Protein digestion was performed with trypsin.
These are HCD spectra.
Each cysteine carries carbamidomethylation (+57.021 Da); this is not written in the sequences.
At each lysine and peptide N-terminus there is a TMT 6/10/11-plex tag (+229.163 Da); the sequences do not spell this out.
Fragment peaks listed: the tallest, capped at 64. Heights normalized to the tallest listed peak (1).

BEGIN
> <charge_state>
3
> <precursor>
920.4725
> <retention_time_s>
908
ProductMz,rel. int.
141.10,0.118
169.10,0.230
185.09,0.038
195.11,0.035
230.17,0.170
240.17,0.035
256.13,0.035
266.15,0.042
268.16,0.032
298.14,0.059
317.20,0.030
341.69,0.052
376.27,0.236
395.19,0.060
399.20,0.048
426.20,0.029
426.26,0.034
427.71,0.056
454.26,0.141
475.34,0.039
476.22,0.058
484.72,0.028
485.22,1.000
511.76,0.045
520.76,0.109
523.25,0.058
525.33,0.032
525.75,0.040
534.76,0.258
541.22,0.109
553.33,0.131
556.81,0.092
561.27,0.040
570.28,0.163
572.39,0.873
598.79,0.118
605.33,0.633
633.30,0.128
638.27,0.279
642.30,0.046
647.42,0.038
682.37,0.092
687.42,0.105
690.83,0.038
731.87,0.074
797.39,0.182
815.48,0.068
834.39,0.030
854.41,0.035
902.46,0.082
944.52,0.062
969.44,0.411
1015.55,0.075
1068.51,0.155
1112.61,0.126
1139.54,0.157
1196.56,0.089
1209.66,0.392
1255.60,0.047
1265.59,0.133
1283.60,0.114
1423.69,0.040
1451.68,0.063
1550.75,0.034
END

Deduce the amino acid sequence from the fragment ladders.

The 3+ precursor ion, m/z 920.4725, has neutral mass 2758.396 Da.

y-ion ladder, read starting at the C-terminus, from H2O plus a proton (19.018):
y1 376.27: +357.25 = K(+229.16)
y2 475.34: +99.07 = V
y3 572.39: +97.05 = P
y4 687.42: +115.03 = D
y5 815.48: +128.06 = Q
y6 944.52: +129.04 = E
y7 1015.55: +71.03 = A
y8 1112.61: +97.06 = P
y9 1209.66: +97.05 = P
From the last y ion up to MH+: 1549.74 = an unread stretch

Beginning at a proton (1.007), read the b ions from the N-terminus:
b1 317.20: +316.19 = S with the terminal +229.16
b2 454.26: +137.06 = H
b3 553.33: +99.07 = V
b4 682.37: +129.04 = E
b5 797.39: +115.02 = D
b6 854.41: +57.02 = G
b7 969.44: +115.03 = D
b8 1068.51: +99.07 = V
b9 1139.54: +71.03 = A
b10 1196.56: +57.02 = G
b11 1283.60: +87.04 = S
b13 1451.68: +168.08 = a gap that could be A + P
b14 1550.75: +99.07 = V

From these steps alone: SHVEDGDVAGS[168.08 Da]VPPAEQDPVK.

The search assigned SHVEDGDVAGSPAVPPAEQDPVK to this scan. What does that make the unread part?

The gap of 168.08 is PA, calculated 168.090.
The peptide's calculated mass is 2758.418 Da.

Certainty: near certain
Ions assigned: 376.27 [y1], 475.34 [y2], 572.39 [y3], 687.42 [y4], 815.48 [y5], 944.52 [y6], 1015.55 [y7], 1112.61 [y8], 556.81 [y8++], 1209.66 [y9], 605.33 [y9++], 317.20 [b1], 454.26 [b2], 553.33 [b3], 682.37 [b4], 341.69 [b4++], 797.39 [b5], 399.20 [b5++], 854.41 [b6], 427.71 [b6++], 969.44 [b7], 485.22 [b7++], 1068.51 [b8], 534.76 [b8++], 1139.54 [b9], 570.28 [b9++], 1196.56 [b10], 598.79 [b10++], 1283.60 [b11], 642.30 [b11++], 690.83 [b12++], 1451.68 [b13], 1550.75 [b14], 268.16 [b3-H2O++], 476.22 [b7-H2O++], 525.75 [b8-H2O++], 561.27 [b9-H2O++], 1265.59 [b11-H2O], 633.30 [b11-H2O++], 426.26 [a2], 525.33 [a3], 1255.60 [a11], 1423.69 [a13], 141.10 [int. PA-CO], 169.10 [int. PA], 185.09 [int. SP], 195.11 [int. PP], 256.13 [int. SPA], 266.15 [int. PPA], 298.14 [int. PAE], 395.19 [int. PPAE], 426.20 [int. PAEQ], 523.25 [int. PPAEQ], 541.22 [int. PAEQD], 638.27 [int. PPAEQD], 230.17 [cleaved tag]